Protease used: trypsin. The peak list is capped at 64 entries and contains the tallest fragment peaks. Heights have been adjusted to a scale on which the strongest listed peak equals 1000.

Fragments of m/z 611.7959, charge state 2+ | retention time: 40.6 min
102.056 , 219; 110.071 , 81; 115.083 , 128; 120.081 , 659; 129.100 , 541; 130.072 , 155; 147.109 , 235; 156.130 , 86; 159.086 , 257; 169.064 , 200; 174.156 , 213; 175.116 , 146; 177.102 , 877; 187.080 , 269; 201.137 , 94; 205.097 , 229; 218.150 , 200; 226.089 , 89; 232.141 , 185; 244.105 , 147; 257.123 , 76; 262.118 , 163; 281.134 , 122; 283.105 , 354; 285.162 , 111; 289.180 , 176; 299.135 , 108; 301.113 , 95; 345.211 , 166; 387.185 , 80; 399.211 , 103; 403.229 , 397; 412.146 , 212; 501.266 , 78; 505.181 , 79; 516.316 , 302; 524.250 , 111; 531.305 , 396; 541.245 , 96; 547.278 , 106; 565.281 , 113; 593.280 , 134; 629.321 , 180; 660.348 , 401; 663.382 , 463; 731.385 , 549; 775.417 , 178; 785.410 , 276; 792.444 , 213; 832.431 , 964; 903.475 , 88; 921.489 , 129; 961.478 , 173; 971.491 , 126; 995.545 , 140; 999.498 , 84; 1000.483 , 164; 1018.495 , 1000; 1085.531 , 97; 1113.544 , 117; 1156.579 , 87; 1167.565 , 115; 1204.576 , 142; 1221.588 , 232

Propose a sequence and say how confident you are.
GFGETAEWLGR - high

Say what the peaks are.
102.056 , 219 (imm. E); 110.071 , 81 (unknown); 115.083 , 128 (unknown); 120.081 , 659 (imm. F); 129.100 , 541 (unknown); 130.072 , 155 (unknown); 147.109 , 235 (unknown); 156.130 , 86 (unknown); 159.086 , 257 (unknown); 169.064 , 200 (unknown); 174.156 , 213 (unknown); 175.116 , 146 (unknown); 177.102 , 877 (a2+); 187.080 , 269 (unknown); 201.137 , 94 (unknown); 205.097 , 229 (b2+); 218.150 , 200 (unknown); 226.089 , 89 (unknown); 232.141 , 185 (y2+); 244.105 , 147 (b3-H2O+); 257.123 , 76 (unknown); 262.118 , 163 (b3+); 281.134 , 122 (unknown); 283.105 , 354 (unknown); 285.162 , 111 (unknown); 289.180 , 176 (unknown); 299.135 , 108 (unknown); 301.113 , 95 (unknown); 345.211 , 166 (unknown); 387.185 , 80 (unknown); 399.211 , 103 (unknown); 403.229 , 397 (unknown); 412.146 , 212 (unknown); 501.266 , 78 (unknown); 505.181 , 79 (unknown); 516.316 , 302 (unknown); 524.250 , 111 (unknown); 531.305 , 396 (y4+); 541.245 , 96 (unknown); 547.278 , 106 (unknown); 565.281 , 113 (unknown); 593.280 , 134 (unknown); 629.321 , 180 (unknown); 660.348 , 401 (y5+); 663.382 , 463 (unknown); 731.385 , 549 (y6+); 775.417 , 178 (unknown); 785.410 , 276 (unknown); 792.444 , 213 (unknown); 832.431 , 964 (y7+); 903.475 , 88 (unknown); 921.489 , 129 (unknown); 961.478 , 173 (y8+); 971.491 , 126 (unknown); 995.545 , 140 (unknown); 999.498 , 84 (unknown); 1000.483 , 164 (y9-H2O+); 1018.495 , 1000 (y9+); 1085.531 , 97 (unknown); 1113.544 , 117 (unknown); 1156.579 , 87 (unknown); 1167.565 , 115 (unknown); 1204.576 , 142 (unknown); 1221.588 , 232 (unknown)
Apparently also in the isolation window: AANDSFAANWGVMVSHR, 3+, precursor 611.62. Ions: 257.123 = b3+; 399.211 = y3+; 629.321 = y5+; 785.410 = y7+; 971.491 = y8+; 1085.531 = y9+